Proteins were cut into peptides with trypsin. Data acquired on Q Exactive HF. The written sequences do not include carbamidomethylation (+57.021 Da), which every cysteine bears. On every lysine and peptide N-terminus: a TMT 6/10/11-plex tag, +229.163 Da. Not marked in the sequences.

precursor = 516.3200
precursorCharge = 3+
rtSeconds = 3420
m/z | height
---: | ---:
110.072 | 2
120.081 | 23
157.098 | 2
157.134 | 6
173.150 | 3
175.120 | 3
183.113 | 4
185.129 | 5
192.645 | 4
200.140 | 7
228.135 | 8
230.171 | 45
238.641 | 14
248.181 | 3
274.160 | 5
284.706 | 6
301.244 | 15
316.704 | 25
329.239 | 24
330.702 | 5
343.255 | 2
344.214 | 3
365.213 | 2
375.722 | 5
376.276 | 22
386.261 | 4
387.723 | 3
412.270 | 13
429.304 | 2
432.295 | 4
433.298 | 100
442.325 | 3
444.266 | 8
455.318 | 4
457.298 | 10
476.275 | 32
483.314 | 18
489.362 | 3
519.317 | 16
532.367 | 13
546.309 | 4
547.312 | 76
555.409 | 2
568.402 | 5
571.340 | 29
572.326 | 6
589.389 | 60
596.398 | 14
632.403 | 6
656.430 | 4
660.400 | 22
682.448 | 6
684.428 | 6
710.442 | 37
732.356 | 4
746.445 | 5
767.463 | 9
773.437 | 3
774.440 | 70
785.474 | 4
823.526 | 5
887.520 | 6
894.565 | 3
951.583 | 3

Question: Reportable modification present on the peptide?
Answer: Yes, the peptide has oxidation on M2.

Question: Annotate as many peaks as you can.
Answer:
376.276	y1
433.298	y2
532.367	y3
589.389	y4
329.239	b1
476.275	b2
547.312	b3
660.400	b4
774.440	b5
887.520	b6
483.314	b3-CH4SO
596.398	b4-CH4SO
710.442	b5-CH4SO
823.526	b6-CH4SO
894.565	b7-CH4SO
951.583	b8-CH4SO
301.244	a1
519.317	a3
632.403	a4
746.445	a5
157.098	internal-GV
157.134	internal-AI-CO
185.129	internal-AI
200.140	internal-IN-CO
228.135	internal-IN
230.171	whole tag

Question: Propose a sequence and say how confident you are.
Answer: VM[Oxidation]AINLAGVGK, high, 99%

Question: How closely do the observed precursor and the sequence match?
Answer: theoretical_mz=516.3179; error=+4.1 ppm.

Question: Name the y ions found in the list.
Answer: y1, y2, y3 and y4.